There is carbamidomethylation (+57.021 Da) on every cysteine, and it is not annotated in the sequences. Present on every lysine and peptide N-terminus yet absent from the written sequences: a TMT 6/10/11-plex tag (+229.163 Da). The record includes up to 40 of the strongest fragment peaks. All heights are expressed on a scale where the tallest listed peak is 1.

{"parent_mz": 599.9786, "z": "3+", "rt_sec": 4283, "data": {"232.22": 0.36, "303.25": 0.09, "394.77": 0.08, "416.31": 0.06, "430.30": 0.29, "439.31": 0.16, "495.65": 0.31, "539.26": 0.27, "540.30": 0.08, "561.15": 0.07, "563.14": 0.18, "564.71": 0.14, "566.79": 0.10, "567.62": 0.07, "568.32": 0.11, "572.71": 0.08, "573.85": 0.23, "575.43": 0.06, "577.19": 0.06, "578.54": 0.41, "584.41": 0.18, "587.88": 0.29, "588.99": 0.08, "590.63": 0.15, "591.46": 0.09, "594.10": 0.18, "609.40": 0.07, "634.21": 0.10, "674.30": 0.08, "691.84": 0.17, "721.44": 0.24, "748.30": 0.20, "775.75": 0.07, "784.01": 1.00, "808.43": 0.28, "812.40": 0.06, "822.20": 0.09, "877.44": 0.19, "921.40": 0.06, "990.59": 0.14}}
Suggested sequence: EATSSTAISSAM[+15.9949]LAGR
Posterior probability: 99%
Mass error: -0.1 ppm | Intensity explained: 65% | Bonds covered: 8 of 15 | Stretches of unproven order: E1-A2, T3-A7, S10-M12
Explained peaks: 232.22 -> y2; 303.25 -> y3; 416.31 -> y4; 721.44 -> y7; 808.43 -> y8; 921.40 -> y9; 430.30 -> b2; 877.44 -> b7; 439.31 -> b7^2; 990.59 -> b8; 495.65 -> b8^2; 539.26 -> b9^2; 691.84 -> b12^2; 748.30 -> b13^2; 784.01 -> b14^2; 812.40 -> b15^2; 573.85 -> b10-18^2; 609.40 -> b11-18^2; 634.21 -> y13^2 or y6; 594.10 -> precursor-18^3

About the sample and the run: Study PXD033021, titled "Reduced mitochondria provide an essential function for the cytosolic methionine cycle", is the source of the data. Sample: Paratrimastix pyriformis. Sample conditions: material: cells; tmt channels: differential centrifugation subcellular fractions (LOPIT). Digestion protease: trypsin. Fragmentation was carried out by CID, with Orbitrap Fusion as the instrument. Fragment m/z values are accurate only to about 0.5.